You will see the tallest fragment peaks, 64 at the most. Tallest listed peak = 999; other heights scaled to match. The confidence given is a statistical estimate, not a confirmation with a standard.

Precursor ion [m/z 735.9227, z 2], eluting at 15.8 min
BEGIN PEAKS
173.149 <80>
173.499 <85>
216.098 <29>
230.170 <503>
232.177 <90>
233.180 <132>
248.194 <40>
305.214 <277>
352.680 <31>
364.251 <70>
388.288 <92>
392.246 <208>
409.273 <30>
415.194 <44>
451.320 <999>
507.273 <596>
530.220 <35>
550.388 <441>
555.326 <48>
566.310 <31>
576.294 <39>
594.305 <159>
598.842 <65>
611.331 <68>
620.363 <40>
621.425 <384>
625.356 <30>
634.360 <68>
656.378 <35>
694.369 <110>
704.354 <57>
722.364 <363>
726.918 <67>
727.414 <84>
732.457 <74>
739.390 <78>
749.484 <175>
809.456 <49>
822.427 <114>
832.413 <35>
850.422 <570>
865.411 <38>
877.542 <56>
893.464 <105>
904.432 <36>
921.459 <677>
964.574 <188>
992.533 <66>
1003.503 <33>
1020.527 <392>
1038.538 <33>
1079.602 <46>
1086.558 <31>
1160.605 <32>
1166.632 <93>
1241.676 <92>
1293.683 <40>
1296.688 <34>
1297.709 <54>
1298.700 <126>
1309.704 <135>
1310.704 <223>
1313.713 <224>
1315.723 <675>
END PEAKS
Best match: (tmtpro)-SDSQQAVK(tmtpro)
Assignment confidence: 99%
Also possible: -
Modified residues: a TMTpro tag on the N-terminus and a TMTpro tag on K8
Backbone bonds with an ion: 7 of 7
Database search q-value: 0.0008
Order not shown by the fragments: none
Peak labels:
| m/z | ion |
|---|---|
| 451.320 | y1 |
| 921.459 | b6 |
| 507.273 | b2 |
| 850.422 | b5 |
| 550.388 | y2 |
| 1020.527 | b7 |
| 621.425 | y3 |
| 722.364 | b4 |
| 305.214 | tag ion |
| 392.246 | b1 |
| 964.574 | y6 |
| 749.484 | y4 |
| 594.305 | b3 |
| 822.427 | a5 |
| 694.369 | a4 |
| 893.464 | a6 |
| 727.414 | p-NH3²⁺ |
| 732.457 | y4-NH3 |
| 364.251 | a1 |
| 726.918 | p-H2O²⁺ |
| 992.533 | a7 |
| 704.354 | b4-H2O |
| 877.542 | y5 |
| 1079.602 | y7 |
| 415.194 | SQQA internal |
| 576.294 | b3-H2O |
| 904.432 | b6-NH3 |
| 832.413 | b5-H2O |
| 1003.503 | b7-NH3 |
| 566.310 | a3 |
| 216.098 | SQ internal |

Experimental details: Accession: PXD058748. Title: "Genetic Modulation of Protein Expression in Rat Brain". The sample material stems from Rattus norvegicus. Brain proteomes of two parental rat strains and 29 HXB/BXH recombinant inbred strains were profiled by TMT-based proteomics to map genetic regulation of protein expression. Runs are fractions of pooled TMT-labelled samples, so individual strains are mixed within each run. Conditions of this sample: material: whole brain. Enzymatic digestion was performed using trypsin. Data were collected with HCD fragmentation on Orbitrap Fusion.